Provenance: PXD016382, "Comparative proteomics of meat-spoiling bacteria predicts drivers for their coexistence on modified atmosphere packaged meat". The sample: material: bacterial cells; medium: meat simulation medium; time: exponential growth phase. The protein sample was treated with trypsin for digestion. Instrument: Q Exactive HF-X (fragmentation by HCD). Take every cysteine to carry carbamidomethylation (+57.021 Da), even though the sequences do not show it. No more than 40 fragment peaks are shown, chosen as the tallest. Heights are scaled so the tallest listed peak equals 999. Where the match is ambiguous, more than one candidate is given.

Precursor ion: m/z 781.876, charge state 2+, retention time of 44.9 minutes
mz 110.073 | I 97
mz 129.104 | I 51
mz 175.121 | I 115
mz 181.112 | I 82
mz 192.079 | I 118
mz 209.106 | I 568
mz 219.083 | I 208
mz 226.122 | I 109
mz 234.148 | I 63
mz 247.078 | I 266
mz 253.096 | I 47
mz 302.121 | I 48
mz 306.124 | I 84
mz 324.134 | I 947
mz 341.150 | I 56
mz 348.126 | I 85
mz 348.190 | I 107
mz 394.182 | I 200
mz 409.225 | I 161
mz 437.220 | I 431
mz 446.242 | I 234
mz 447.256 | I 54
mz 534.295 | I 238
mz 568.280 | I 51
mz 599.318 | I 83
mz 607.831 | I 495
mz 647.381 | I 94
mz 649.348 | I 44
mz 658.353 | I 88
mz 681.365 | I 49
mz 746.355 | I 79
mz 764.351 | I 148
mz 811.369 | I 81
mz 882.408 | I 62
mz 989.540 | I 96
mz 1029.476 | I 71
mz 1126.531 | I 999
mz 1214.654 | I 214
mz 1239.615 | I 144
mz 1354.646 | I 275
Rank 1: AHDLPFASYDGVDR
Confidence: 99%
Molecular formula: C69H99N19O23; Explained intensity: 60%; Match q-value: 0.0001; Neutral mass: 1561.737 Da; Residues the ladder does not order: S8-D10, G11-D13
Peak annotations:
ion	m/z
y10	1126.531
b3	324.134
b2	209.106
b4	437.220
y12	1354.646
y4	446.242
a4	409.225
y11	1239.615
y1	175.121
imm. H	110.073
b3-18	306.124
a2	181.112
y7	811.369
y13^2+	746.355
y9	1029.476
y8	882.408
int(HD)	253.096
Another precursor seems to contribute: DMTPQDNLISVNSK, 2+, precursor 781.39. Ions: y2 234.148, b2 247.078, b3 348.126, y3 348.190, y5 534.295, y6 647.381, y9 989.540, y11 1214.654